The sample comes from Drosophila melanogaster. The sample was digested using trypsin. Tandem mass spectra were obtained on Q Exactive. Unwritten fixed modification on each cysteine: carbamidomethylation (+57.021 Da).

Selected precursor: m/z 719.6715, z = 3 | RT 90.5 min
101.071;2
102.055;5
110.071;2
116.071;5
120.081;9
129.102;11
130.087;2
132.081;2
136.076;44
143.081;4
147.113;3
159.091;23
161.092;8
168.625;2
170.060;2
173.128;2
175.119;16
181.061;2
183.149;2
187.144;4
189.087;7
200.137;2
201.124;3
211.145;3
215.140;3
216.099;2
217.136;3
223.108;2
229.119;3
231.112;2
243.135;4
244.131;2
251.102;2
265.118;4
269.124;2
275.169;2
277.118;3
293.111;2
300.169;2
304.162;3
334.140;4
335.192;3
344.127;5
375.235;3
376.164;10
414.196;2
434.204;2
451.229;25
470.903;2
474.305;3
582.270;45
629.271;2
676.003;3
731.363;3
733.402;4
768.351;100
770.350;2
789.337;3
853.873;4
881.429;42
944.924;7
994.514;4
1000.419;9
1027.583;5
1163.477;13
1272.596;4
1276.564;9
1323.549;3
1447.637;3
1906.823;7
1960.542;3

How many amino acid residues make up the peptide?
It contains 16 residues.

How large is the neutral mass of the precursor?
M = (m/z − 1.00728) × 3 = 2155.993 Da.

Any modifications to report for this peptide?
No, there is none to report.

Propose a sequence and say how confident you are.
#1 TSYEFEKDYLIWMFER, confident, 99%

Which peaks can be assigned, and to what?
175.12,y1
304.16,y2
451.23,y3
582.27,y4
768.35,y5
881.43,y6
994.51,y7
1272.60,y9
189.09,b2
1000.42,b8
1163.48,b9
1276.56,b10
434.20,y3-NH3
376.16,y5-NH3++
334.14,b3-H2O
161.09,a2
223.11,int. SY-CO
251.10,int. SY
265.12,int. YE-CO
277.12,int. EF
293.11,int. YE
300.17,int. IW
102.06,immonium E
120.08,immonium F
136.08,immonium Y
159.09,immonium W

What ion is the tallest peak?
Assignment for m/z 768.351: y5, i.e. the last 5 residues (WMFER), charge 1+.

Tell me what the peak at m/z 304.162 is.
Ion: y2. m/z: 304.162. Corresponds to the last 2 residues (ER), charge 1+.

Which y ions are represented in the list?
y1, y2, y3, y4, y5, y6, y7 and y9.

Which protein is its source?
Dynein, axonemal, heavy chain 3, isoform D (Dnah3, Q9VZ77), residues 1099 to 1114.